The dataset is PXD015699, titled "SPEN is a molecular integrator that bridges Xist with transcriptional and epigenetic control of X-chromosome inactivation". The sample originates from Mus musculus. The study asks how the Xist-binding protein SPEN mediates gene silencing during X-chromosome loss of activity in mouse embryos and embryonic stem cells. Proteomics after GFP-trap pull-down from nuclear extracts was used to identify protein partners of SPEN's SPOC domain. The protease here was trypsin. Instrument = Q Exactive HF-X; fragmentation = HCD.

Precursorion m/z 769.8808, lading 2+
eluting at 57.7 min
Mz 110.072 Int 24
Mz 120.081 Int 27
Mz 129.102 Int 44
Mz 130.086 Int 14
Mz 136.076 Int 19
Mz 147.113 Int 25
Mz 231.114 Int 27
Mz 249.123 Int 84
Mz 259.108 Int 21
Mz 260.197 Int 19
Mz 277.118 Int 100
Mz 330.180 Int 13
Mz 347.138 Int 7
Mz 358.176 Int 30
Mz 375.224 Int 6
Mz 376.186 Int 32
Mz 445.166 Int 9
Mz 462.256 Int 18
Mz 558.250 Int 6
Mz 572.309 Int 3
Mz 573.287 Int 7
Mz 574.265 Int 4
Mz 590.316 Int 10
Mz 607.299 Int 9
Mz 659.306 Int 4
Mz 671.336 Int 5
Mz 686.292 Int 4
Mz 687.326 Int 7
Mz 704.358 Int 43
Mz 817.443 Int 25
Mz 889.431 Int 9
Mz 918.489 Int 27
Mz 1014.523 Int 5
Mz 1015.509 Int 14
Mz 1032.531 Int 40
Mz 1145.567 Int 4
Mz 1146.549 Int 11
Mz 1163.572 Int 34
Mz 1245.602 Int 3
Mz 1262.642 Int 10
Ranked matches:
* EFVMNTINQSDIK (confident)
PTMs: none; Formula: C66H107N17O23S; Theoretical neutral mass: 1537.7446 Da; Precursor error: +1.6 ppm; Explained intensity: 88%; Backbone bonds with an ion: 11 of 12; Protein: Pre-mRNA cleavage complex 2 protein Pcf11 (Pcf11, G3X9Z4); Residues: 317-329; Measured neutral mass: 1537.747 Da; Order not fixed by the main ion series: E1-F2
Matched peaks:
F immonium 120.081
y1-H2O+ 129.102
y1-NH3+ 130.086
y1+ 147.113
int VM 231.114
a2+ 249.123
b2-H2O+ 259.108
y2+ 260.197
b2+ 277.118
int MNT 347.138
b3-H2O+ 358.176
y3+ 375.224
b3+ 376.186
int NQSD 445.166
y4+ 462.256
y5-H2O+ 572.309
y5-NH3+ 573.287
y5+ 590.316
y6-NH3+ 687.326
y6+ 704.358
y7+ 817.443
y8+ 918.489
y9-H2O+ 1014.523
y9-NH3+ 1015.509
y9+ 1032.531
y10-H2O+ 1145.567
y10-NH3+ 1146.549
y10+ 1163.572
y11+ 1262.642